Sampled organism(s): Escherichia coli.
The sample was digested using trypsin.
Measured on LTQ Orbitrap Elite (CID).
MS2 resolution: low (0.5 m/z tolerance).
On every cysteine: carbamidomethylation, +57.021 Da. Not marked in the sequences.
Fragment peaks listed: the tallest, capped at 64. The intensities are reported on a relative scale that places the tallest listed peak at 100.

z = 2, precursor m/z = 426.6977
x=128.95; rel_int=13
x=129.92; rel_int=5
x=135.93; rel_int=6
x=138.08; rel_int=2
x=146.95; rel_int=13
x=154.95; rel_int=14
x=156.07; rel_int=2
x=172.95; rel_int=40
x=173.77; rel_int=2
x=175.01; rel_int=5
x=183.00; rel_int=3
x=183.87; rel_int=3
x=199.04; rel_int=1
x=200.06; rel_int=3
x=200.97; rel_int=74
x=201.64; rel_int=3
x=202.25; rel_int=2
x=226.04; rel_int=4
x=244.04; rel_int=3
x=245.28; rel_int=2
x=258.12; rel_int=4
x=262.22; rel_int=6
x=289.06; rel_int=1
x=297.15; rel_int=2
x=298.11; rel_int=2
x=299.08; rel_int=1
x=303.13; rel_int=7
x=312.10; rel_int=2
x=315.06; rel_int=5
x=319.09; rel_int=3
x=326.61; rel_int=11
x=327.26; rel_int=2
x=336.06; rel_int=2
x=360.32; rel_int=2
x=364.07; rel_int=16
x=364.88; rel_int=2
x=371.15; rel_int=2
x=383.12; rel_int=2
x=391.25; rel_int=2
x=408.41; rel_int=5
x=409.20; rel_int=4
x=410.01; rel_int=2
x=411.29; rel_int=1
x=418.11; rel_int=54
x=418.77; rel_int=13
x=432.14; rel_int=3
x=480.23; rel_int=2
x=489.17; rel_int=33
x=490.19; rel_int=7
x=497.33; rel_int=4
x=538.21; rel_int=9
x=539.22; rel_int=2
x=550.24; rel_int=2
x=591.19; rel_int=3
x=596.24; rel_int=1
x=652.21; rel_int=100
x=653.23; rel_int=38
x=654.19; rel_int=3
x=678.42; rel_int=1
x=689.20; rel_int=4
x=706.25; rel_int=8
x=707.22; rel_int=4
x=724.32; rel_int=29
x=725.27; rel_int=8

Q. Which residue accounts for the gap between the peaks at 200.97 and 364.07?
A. That is a gap of 163.10, so it matches tyrosine (Y) (residue mass 163.06).

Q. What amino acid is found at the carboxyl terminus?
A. Arginine (R).

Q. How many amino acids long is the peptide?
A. A total of 7 residues.

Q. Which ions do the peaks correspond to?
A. 652.21 y5 | 200.97 b2 | 172.95 a2 | 653.23 y5+i | 489.17 y4 | 364.07 b3 | 326.61 y5^2 | 303.13 y2 | 490.19 y4+i | 135.93 imm Y | 175.01 y1 | 183.00 b2-H2O | 432.14 y3 | 550.24 b5 | 364.88 b3+i

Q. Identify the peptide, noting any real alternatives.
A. AEYGEQR (0.99)